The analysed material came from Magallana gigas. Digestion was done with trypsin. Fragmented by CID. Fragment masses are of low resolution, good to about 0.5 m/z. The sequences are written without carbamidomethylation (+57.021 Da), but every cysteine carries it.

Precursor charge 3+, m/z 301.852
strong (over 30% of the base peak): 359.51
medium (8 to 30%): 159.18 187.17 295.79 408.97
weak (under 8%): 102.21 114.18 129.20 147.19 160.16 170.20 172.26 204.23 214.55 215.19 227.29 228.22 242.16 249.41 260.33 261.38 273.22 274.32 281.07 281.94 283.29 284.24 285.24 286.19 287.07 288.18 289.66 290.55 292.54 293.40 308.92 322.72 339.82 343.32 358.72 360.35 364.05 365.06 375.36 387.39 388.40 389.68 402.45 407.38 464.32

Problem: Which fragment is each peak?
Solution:
| m/z | ion |
|---|---|
| 359.51 | y6++ |
| 408.97 | y7++ +V |
| 187.17 | b2+ +SV |
| 159.18 | a2+ |

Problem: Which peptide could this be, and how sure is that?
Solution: SVRPGFIK (prob. 99%)